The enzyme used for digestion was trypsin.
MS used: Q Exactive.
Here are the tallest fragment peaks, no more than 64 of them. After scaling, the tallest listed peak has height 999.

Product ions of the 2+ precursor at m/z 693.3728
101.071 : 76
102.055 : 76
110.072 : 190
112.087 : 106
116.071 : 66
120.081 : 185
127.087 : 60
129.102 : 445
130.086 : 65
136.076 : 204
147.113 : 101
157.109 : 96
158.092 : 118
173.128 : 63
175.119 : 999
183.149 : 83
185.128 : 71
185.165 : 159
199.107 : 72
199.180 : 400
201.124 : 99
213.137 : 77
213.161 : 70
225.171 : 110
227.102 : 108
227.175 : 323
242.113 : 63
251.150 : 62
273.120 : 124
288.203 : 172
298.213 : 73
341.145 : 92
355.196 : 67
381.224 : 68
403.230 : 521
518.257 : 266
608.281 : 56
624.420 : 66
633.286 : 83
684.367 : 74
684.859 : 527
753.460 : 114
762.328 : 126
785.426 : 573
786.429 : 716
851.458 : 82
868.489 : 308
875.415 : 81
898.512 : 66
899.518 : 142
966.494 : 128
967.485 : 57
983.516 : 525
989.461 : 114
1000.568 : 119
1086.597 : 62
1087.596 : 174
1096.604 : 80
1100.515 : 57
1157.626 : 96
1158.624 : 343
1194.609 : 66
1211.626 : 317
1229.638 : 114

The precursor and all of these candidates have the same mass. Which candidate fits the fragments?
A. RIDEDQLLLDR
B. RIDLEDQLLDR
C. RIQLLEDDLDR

The answer is C.

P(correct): 0.99
Fragment ions: 101.071 is imm Q; 102.055 is imm E; 112.087 is imm R-NH3; 157.109 is y1-H2O; 158.092 is y1-NH3; 175.119 is y1; 273.120 is y2-NH3; 381.224 is b3-NH3; 403.230 is y3; 518.257 is y4; 624.420 is b5; 633.286 is y5; 684.367 is precursor-H2O 2+; 684.859 is precursor-NH3 2+; 753.460 is b6; 762.328 is y6; 851.458 is b7-NH3; 868.489 is b7; 875.415 is y7; 966.494 is b8-NH3; 983.516 is b8; 1096.604 is b9; 1194.609 is b10-NH3; 1211.626 is b10; 1229.638 is y10
Probably mixed in: ILASTLPNGQTLR [z=2] - 227.175 is b2; 288.203 is y2; 298.213 is b3; 785.426 is y7; 898.512 is y8; 1086.597 is y10; 1157.626 is y11